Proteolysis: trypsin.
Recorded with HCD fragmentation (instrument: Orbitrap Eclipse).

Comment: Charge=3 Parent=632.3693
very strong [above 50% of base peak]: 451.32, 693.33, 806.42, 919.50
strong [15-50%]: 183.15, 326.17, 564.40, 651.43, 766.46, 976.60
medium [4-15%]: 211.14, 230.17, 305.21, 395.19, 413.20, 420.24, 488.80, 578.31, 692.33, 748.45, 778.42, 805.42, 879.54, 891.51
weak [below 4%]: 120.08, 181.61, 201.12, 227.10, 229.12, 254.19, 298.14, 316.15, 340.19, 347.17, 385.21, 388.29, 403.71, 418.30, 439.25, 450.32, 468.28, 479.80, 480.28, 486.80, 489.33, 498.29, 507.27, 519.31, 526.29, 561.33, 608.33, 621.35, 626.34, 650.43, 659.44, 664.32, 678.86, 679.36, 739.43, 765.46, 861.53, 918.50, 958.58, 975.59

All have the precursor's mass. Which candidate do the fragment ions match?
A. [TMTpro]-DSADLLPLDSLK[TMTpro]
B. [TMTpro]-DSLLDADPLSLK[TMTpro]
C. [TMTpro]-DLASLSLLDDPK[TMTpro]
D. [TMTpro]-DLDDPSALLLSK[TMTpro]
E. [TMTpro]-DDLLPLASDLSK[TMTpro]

[TMTpro]-DSADLLPLDSLK[TMTpro], labeled A.

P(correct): 99%
Annotation: 451.32 (y1); 564.40 (y2); 651.43 (y3); 766.46 (y4); 879.54 (y5); 976.60 (y6); 488.80 (y6^2+); 420.24 (b1); 507.27 (b2); 578.31 (b3); 693.33 (b4); 806.42 (b5); 919.50 (b6); 748.45 (y4-H2O); 861.53 (y5-H2O); 958.58 (y6-H2O); 479.80 (y6-H2O^2+); 778.42 (a5); 891.51 (a6); 183.15 (int. LP-CO); 201.12 (int. SL); 211.14 (int. LP); 229.12 (int. DL); 298.14 (int. LDS-H2O); 316.15 (int. LDS); 326.17 (int. PLD); 413.20 (int. PLDS); 439.25 (int. DLLP); 526.29 (int. PLDSL); 305.21 (intact tag)